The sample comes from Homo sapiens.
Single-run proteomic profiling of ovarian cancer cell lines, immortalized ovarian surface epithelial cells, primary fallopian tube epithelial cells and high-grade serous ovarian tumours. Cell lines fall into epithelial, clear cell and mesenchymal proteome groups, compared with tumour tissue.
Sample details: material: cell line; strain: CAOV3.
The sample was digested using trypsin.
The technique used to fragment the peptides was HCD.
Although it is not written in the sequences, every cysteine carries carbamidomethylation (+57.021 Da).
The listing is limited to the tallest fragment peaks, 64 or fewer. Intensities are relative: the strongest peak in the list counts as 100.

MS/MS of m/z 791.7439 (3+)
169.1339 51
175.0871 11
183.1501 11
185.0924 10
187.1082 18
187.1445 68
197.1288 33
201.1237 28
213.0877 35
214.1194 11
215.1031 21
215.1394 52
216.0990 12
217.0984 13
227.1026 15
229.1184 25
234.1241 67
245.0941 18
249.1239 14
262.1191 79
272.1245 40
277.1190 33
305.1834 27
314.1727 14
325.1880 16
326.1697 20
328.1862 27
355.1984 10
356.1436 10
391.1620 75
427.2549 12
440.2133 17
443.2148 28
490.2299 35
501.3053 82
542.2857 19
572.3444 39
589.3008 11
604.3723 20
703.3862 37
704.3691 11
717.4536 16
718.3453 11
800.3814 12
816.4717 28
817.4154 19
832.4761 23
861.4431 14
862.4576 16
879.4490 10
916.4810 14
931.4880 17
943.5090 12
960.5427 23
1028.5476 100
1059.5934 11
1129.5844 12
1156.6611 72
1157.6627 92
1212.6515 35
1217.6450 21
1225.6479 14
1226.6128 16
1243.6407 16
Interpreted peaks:
- 305.1834: y3 +SAK
- 501.3053: y5 +PV
- 572.3444: y6 +A
- 703.3862: y7 +M
- 816.4717: y8 +L
- 931.4880: y9 +D
- 1028.5476: y10 +P
- 1129.5844: y11 +T
- 1243.6407: y12 +N
- 262.1191: b2 +NF
- 391.1620: b3 +E
- 490.2299: b4 +V
- 589.3008: b5 +V
- 817.4154: b7 +DL
- 916.4810: b8 +V
- 201.1237: y2-NH3
- 1225.6479: y12-H2O
- 245.0941: b2-NH3
- 800.3814: b7-NH3
- 1226.6128: b11-H2O
- 234.1241: a2
- 169.1339: internal-PV-CO
- 185.0924: internal-PD-CO
- 187.1082: internal-VS
- 197.1288: internal-PV
- 213.0877: internal-PD
- 214.1194: internal-VN
- 215.1031: internal-VD
- 216.0990: internal-NT
- 229.1184: internal-EV
- 249.1239: internal-FE-CO
- 277.1190: internal-FE
- 314.1727: internal-VVD
- 326.1697: internal-PDL
- 328.1862: internal-EVV
- 355.1984: internal-APVS
- 427.2549: internal-VVDL
- 443.2148: internal-EVVD
Suggested sequence: NFEVVDLVDVNTPDLMAPVSAK
Match confidence: almost certain, 99%
PTMs: none
Molecular formula: C105H169N25O35S
Theoretical neutral mass: 2372.1934 Da
Precursor error: +6.9 ppm
Protein match: Thioredoxin-interacting protein (TXNIP, Q9H3M7)
Neutral mass: 2372.210 Da